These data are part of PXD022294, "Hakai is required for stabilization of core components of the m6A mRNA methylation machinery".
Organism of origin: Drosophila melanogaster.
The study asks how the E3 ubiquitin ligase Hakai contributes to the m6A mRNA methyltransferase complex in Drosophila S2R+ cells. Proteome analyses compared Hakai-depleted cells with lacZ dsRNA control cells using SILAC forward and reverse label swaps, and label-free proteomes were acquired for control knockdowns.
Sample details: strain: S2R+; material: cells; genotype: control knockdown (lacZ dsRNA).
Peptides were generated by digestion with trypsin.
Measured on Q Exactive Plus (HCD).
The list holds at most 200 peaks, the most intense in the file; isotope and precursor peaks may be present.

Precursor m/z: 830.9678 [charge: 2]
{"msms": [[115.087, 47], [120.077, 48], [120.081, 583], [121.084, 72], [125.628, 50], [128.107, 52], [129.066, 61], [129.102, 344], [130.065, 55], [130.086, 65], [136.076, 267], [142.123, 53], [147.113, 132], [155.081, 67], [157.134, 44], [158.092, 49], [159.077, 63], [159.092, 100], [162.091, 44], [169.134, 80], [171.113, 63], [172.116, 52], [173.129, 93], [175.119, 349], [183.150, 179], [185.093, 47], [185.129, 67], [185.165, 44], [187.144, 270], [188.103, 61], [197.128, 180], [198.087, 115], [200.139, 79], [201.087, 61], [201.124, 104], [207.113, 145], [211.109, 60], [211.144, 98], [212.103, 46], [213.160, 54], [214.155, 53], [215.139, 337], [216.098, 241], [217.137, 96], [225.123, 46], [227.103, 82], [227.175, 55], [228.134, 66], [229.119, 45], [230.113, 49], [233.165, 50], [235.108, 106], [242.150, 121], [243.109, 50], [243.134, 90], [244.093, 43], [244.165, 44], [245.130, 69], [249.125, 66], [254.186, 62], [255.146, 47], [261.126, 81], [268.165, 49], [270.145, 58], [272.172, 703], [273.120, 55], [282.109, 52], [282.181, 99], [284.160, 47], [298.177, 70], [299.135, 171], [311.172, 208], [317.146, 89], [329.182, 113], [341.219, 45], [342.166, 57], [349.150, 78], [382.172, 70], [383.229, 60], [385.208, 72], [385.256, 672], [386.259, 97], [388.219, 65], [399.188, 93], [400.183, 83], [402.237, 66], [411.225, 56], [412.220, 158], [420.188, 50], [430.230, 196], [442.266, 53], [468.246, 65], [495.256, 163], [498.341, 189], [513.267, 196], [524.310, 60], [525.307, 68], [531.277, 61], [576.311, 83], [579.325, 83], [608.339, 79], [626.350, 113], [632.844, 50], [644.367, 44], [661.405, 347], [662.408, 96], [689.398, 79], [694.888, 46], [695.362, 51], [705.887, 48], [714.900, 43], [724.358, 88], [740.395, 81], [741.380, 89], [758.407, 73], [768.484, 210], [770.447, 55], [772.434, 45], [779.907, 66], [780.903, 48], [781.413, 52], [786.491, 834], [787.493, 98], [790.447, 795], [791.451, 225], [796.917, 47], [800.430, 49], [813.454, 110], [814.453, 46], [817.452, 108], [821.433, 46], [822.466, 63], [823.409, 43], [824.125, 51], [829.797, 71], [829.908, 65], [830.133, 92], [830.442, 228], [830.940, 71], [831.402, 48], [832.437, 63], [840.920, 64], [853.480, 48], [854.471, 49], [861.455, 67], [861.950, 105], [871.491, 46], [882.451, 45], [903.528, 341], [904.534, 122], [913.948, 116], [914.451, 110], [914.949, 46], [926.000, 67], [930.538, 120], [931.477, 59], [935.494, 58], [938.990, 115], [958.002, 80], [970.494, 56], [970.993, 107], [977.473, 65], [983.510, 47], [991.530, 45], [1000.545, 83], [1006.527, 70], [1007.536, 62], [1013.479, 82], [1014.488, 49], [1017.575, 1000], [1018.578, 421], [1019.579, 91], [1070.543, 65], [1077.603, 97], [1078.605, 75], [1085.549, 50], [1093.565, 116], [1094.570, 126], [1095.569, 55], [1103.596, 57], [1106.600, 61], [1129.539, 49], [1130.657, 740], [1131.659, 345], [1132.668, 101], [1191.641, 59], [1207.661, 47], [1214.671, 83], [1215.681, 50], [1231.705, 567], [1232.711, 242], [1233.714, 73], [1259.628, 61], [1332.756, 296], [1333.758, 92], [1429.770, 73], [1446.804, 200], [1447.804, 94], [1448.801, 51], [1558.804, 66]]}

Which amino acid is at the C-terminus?
Arginine, i.e. R.

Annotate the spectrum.
175.119: y1, 272.172: y2, 385.256: y3, 498.341: y4, 661.405: y5, 790.447: y6, 903.528: y7, 1017.575: y8, 1130.657: y9, 1231.705: y10, 1332.756: y11, 1446.804: y12, 215.139: b2, 329.182: b3, 430.230: b4, 531.277: b5, 644.367: b6, 758.407: b7, 871.491: b8, 158.092: y1-NH3, 255.146: y2-NH3, 772.434: y6-H2O, 1214.671: y10-NH3, 1429.770: y12-NH3, 714.900: y12-H2O^2, 197.128: b2-H2O, 311.172: b3-H2O, 412.220: b4-H2O, 513.267: b5-H2O, 626.350: b6-H2O, 740.395: b7-H2O, 741.380: b7-NH3, 853.480: b8-H2O, 854.471: b8-NH3, 983.510: b9-NH3, 187.144: a2, 402.237: a4, 183.150: int. LP-CO, 188.103: int. TN-CO, 198.087: int. TN-H2O, 200.139: int. LN-CO, 211.144: int. LP, 216.098: int. TN, 225.123: int. IE-H2O, 227.175: int. IL, 228.134: int. LN, 243.134: int. IE, 299.135: int. TNT-H2O, 317.146: int. TNT, 341.219: int. LNI, 442.266: int. TLNI, 136.076: imm. Y, 386.259: y3+i, 662.408: y5+i, 791.451: y6+i, 904.534: y7+i, 1018.578: y8+i, 1019.579: y8+2i, 1131.659: y9+i, 1132.668: y9+2i, 1215.681: y10-NH3+i, 1232.711: y10+i, 1233.714: y10+2i, 1333.758: y11+i, 1447.804: y12+i, 1448.801: y12+2i

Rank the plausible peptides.
LTNTTLNIEYILPR (near certain, 99%)

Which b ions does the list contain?
b2, b3, b4, b5, b6, b7 and b8.